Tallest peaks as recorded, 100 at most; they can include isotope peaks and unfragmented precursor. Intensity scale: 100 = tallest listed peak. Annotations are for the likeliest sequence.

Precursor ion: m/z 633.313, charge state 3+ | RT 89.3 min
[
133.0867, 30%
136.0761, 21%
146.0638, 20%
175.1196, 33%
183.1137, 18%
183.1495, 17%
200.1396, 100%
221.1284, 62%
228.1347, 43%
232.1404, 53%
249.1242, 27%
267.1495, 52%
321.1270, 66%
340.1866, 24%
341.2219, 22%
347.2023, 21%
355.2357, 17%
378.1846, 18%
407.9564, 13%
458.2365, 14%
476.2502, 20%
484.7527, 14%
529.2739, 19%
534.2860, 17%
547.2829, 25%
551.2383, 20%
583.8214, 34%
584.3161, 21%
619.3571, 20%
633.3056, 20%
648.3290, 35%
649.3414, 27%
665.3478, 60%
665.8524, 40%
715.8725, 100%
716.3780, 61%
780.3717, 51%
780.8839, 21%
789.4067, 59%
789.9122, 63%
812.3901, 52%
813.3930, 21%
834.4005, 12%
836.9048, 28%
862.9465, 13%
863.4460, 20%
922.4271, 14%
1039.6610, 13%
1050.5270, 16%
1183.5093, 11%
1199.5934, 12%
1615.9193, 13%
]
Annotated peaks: [(136.0761, "imm. Y"), (146.0638, "a1"), (175.1196, "y1"), (221.1284, "internal-FT-CO"), (232.1404, "y2"), (249.1242, "internal-FT"), (321.1270, "b2"), (458.2365, "y4"), (484.7527, "y9^2+"), (529.2739, "y5"), (534.2860, "y10^2+"), (551.2383, "b4-H2O"), (583.8214, "y11^2+"), (665.3478, "y12^2+"), (665.8524, "y12^2+ iso1"), (715.8725, "y13^2+"), (716.3780, "y13^2+ iso1"), (780.8839, "y14-NH3^2+"), (789.4067, "y14^2+"), (789.9122, "y14^2+ iso1"), (812.3901, "y8"), (813.3930, "y8 iso1"), (862.9465, "y15^2+"), (863.4460, "y15^2+ iso1"), (1050.5270, "y10-NH3")]
Match: (ac)-MFFTYVVRPGEAPEGR 0.99
Modifications: acetylation on the N-terminus; Molecular formula: C87H128N22O24S; Monoisotopic mass: 1896.9193 Da; Explained intensity: 57%; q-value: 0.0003; Taxon: Plasmodium falciparum; Residues the ladder does not order: P9-E11, P13-E14

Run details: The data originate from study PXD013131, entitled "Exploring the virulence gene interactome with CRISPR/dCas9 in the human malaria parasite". The sample is from Plasmodium falciparum 3D7. Protease used: trypsin. The instrument in this experiment was Q Exactive HF-X; ions were fragmented by HCD.